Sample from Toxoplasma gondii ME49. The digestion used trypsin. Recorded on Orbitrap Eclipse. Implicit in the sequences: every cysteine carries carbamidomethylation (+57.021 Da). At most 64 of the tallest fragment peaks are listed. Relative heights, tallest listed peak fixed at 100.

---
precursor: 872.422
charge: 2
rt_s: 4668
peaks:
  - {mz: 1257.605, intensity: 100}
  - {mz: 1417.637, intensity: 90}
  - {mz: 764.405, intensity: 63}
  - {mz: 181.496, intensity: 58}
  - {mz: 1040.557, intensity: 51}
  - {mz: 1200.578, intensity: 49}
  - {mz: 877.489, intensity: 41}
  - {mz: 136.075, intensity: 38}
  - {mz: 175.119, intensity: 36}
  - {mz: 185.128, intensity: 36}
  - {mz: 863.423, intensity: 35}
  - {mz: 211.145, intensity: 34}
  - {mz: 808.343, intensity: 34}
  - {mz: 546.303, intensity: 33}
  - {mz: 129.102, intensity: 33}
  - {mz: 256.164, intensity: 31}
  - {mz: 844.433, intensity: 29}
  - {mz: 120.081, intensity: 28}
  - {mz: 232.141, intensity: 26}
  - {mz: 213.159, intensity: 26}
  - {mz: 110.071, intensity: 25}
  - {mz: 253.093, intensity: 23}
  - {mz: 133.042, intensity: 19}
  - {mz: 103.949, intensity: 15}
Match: IAAACGCYLAFAAAASR (high, 99%)
Mods: only the fixed ones
Formula: C75H118N22O22S2
Monoisotopic mass: 1742.8232 Da
Bonds covered: 10 of 16
Protein match: Uncharacterized protein (TGME49_258970, S8F418)
Species: Toxoplasma gondii
Precursor neutral mass: 1742.829 Da
Stretches of unproven order: I1-A2, A10-F11, A12-S16
Fragment assignments:
175.119,y1+
546.303,y6+
764.405,y8+
877.489,y9+
1040.557,y10+
1200.578,y11+
1257.605,y12+
1417.637,y13+
185.128,b2+
256.164,b3+
863.423,p-H2O++
120.081,immonium F
133.042,immonium C(cam)
136.075,immonium Y